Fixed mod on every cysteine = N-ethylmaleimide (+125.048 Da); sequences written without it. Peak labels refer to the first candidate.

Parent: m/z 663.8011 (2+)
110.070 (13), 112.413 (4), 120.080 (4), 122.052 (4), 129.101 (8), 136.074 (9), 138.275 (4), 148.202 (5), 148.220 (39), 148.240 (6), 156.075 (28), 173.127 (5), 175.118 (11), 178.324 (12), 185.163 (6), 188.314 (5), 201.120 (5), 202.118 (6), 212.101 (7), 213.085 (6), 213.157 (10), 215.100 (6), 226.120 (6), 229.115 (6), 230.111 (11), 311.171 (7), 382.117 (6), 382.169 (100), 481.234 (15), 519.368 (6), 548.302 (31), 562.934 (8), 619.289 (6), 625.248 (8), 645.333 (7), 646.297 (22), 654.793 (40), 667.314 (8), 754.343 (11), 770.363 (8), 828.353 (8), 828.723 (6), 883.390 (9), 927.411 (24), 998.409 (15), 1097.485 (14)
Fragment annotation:
H immonium	110.07
y1	156.08
internal TV-CO	173.13
internal TV	201.12
a2	202.12
b2-H2O	212.10
b2-NH3	213.09
internal VD	215.10
b2	230.11
b3-H2O	311.17
y3	382.17
y4	481.23
prec-H2O(2+)	654.79
y5	667.31
y6	754.34
b7-H2O	828.35
y7	883.39
b8-H2O	927.41
y8	998.41
y9	1097.49
Suggested sequence: QTVDESWVPEH, 0.99
Chemical formula: C58H83N15O21
Explained intensity: 58%
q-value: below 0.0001
Peptide ends: one end was not made by the enzyme
Order not shown by the fragments: Q1-T2, P9-E10

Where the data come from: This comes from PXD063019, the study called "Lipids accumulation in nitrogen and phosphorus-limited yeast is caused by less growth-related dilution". The study's record names Yarrowia lipolytica and Rhodotorula toruloides. Experimental condition: strain: IFO0880; material: cells; method: label-free data-dependent acquisition, Orbitrap Fusion Lumos. Cleaved with trypsin. Ions fragmented via HCD.